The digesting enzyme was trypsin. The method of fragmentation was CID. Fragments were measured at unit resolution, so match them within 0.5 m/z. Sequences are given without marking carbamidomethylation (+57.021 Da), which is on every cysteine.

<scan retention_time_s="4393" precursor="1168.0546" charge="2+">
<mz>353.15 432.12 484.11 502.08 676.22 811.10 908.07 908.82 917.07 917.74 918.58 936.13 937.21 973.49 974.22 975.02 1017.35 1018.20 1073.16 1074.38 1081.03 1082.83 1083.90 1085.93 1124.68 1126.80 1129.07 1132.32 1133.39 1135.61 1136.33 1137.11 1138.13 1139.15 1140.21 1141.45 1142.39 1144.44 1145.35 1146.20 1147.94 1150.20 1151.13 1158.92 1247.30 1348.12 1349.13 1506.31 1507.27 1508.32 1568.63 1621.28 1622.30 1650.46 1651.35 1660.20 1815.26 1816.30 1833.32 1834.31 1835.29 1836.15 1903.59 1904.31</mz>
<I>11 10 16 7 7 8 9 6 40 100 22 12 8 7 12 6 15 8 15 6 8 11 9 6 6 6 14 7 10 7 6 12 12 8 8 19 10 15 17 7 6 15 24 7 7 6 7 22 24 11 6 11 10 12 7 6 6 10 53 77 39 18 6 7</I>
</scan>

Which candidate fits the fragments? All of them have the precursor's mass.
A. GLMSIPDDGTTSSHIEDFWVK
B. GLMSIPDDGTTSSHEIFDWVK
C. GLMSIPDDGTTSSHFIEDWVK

Answer: C, GLMSIPDDGTTSSHFIEDWVK. Matched fragment ions of the b and y series: 16 for A, 16 for B and 18 for C.

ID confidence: 0.99
Peak labels: {"432.12": "y3 +WVK", "676.22": "y5 +ED", "936.13": "y7 +FI", "1073.16": "y8 +H", "1247.30": "y10 +SS", "1506.31": "y13 +GTT", "1621.28": "y14 +D", "917.74": "y16^2 +PD", "974.22": "y17^2 +I", "1017.35": "y18^2 +S", "1082.83": "y19^2 +M", "502.08": "b5", "1903.59": "b18", "908.07": "y16-H2O^2", "484.11": "b5-H2O", "811.10": "b8-H2O or y14^2", "1158.92": "p-H2O^2", "937.21": "y7 isotope", "1507.27": "y13 isotope", "1622.30": "y14 isotope"}